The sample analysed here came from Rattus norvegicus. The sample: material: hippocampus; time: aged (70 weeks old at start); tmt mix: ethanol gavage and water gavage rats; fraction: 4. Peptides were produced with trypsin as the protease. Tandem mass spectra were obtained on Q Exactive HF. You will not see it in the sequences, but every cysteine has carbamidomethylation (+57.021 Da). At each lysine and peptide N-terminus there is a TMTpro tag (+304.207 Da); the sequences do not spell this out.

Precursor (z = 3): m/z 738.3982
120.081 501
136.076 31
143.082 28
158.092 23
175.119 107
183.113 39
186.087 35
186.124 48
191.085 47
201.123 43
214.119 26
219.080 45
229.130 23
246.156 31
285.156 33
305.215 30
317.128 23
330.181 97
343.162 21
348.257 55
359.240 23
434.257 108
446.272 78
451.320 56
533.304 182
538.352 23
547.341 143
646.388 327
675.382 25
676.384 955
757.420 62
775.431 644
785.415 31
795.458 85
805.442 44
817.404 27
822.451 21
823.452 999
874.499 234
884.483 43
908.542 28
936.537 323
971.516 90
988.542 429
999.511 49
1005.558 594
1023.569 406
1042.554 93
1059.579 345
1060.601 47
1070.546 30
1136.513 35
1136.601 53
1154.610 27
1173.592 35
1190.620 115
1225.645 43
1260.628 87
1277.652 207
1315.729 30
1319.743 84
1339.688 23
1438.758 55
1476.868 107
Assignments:
y1 +R 175.12
y2 +A 246.16
y3 +L 359.24
y4 +S 446.27
y5 +S 533.30
y6 +L 646.39
y7 +E 775.43
y8 +V 874.50
y9 +N 988.54
y10 +A 1059.58
y11 +M 1190.62
y12 +S 1277.65
b1 +E 434.26
b2 +L 547.34
b3 +E 676.38
b4 +F 823.45
b5 +L 936.54
b6 +S 1023.57
b7 +M 1154.61
b8 +A 1225.65
b9 +N 1339.69
b10 +V 1438.76
y1-NH3 158.09
y2-NH3 229.13
y7-H2O 757.42
y9-NH3 971.52
y10-NH3 1042.55
y11-NH3 1173.59
y12-NH3 1260.63
b4-H2O 805.44
b6-H2O 1005.56
b7-H2O 1136.60
a4 795.46
a5 908.54
internal-LS-H2O 183.11
internal-AN 186.09
internal-NV-CO 186.12
internal-SM-CO 191.09
internal-LS 201.12
internal-NV 214.12
internal-SM 219.08
internal-ANV 285.16
internal-MAN 317.13
internal-NVE 343.16
Imm-F 120.08
whole tag 305.22
Leading candidate: ELEFLSMANVELSSLAR
P(correct): 99%
Close rivals: none
Modifications: only the fixed ones
Calculated mass: 2212.1734 Da
Precursor mass error: -0.3 ppm
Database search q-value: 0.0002
Protein: Acidic leucine-rich nuclear phosphoprotein 32 family member E (Anp32e, Q5XIE0)
Protein positions: 43-59
Precursor neutral mass: 2212.173 Da
Residues whose order the peaks leave open: none